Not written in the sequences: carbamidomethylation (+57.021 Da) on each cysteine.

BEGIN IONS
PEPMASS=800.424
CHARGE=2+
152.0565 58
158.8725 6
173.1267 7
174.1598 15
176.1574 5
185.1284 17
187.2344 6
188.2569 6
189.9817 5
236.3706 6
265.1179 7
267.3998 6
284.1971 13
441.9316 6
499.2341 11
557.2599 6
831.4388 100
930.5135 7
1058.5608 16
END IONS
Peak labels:
831.44	y8
930.51	y9 +V
1058.56	y11 +GA
185.13	b2 +AL
284.20	b3 +V
499.23	int PACVA
Possible identities:
- ALVEEGAVPACVAVSK | 90%
Chemical formula: C69H118N18O23S
Explained intensity: 54%
Backbone bonds with an ion: 5 of 15
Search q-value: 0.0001
Source protein: UNC-45 (unc-45, G5EG62)
Protein positions: 641-656
Protein's organism: Caenorhabditis elegans

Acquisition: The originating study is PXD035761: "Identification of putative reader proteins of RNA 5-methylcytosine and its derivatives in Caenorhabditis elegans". Organism of origin: Caenorhabditis elegans. Sample conditions: material: whole worm lysate, RNA bait pulldown; time: gravid adult; medium: NGM plates with E. coli HB101. The digest was prepared with trypsin. The experiment used Q Exactive as its mass spectrometer. Processing: isotope clusters collapsed and converted to charge 1; other peaks left as measured.